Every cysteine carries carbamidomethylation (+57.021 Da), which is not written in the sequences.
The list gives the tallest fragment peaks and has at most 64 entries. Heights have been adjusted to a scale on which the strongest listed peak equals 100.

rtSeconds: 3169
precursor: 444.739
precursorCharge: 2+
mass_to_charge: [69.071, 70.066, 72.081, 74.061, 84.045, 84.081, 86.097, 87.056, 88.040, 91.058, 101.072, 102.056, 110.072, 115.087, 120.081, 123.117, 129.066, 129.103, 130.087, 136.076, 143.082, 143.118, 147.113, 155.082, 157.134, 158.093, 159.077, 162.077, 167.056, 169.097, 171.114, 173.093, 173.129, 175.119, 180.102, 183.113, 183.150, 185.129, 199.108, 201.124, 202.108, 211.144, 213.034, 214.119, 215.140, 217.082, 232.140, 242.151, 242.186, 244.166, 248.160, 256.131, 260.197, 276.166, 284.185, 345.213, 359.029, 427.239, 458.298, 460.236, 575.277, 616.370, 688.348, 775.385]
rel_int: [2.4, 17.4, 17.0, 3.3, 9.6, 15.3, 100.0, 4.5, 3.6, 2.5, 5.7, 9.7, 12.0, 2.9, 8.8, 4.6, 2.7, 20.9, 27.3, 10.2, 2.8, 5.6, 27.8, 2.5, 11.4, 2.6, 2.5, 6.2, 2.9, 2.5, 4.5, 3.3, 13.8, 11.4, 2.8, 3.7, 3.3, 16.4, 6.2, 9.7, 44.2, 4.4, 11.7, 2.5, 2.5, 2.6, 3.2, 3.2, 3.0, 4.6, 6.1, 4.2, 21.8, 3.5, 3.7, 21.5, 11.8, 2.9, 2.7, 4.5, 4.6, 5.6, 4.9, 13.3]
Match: ISIDDPTK
Match confidence: 99%
Chemical formula: C38H65N9O15
Calculated mass: 887.4600 Da
Intensity explained: 50%
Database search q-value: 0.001
From protein: Mesocentin (dig-1, Q09165)
Taxon: Caenorhabditis elegans
Neutral mass: 887.463 Da
Residues the ladder does not order: none
What each peak is: 86.097 immonium L/I; 147.113 y1; 130.087 y1-17; 345.213 y3; 129.103 y1-18; 70.066 immonium P; 84.081 immonium K-17; 173.129 a2; 775.385 y7; 201.124 b2; 199.108 internal PT; 248.160 y2; 688.348 y6; 575.277 y5; 171.114 internal PT-28; 460.236 y4; 183.113 b2-18; 88.040 immonium D; 74.061 immonium T

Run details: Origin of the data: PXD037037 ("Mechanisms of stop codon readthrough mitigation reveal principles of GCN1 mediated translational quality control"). Species listed for the study: Caenorhabditis elegans and Homo sapiens. The proteins had been digested by trypsin. Spectra were acquired by HCD fragmentation; the instrument was Q Exactive HF.